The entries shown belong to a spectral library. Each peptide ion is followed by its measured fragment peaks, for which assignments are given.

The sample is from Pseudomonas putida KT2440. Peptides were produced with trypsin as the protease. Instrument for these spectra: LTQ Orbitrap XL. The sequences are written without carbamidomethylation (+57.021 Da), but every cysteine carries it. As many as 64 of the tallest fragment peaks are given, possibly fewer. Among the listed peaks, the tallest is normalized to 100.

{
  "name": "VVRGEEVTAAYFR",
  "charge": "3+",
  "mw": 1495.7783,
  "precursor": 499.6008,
  "peaks": [[110.07, 19], [120.08, 24, "imm. F"], [129.10, 41], [136.08, 38, "imm. Y"], [145.10, 5], [147.11, 5], [171.11, 5], [173.13, 11], [175.12, 35, "y1"], [185.16, 22], [213.16, 13], [245.13, 5], [256.16, 11], [270.18, 73], [310.18, 5], [387.21, 5], [401.22, 27], [485.25, 33, "y3"], [556.29, 78, "y4"], [601.29, 11], [627.32, 65, "y5"], [670.35, 100, "b6"], [691.86, 40], [728.37, 43, "y6"], [769.42, 21, "b7"]]
}
Confidence: confident

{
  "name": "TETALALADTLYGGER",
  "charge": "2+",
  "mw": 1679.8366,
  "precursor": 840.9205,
  "peaks": [[129.10, 50], [136.08, 42, "imm. Y"], [147.11, 7], [175.12, 30, "y1"], [187.14, 42, "int. TL-CO"], [210.03, 8], [215.14, 7, "int. TL"], [231.10, 25, "b2"], [274.19, 45], [385.17, 17, "b4-H2O"], [440.29, 55], [569.29, 7, "b6-H2O"], [795.41, 26, "y7"], [815.46, 7], [886.50, 42], [910.42, 57, "y8"], [981.46, 100, "y9"], [1094.55, 98, "y10"], [1165.59, 95, "y11"], [1173.65, 8], [1278.67, 16, "y12"]]
}
Confidence: probable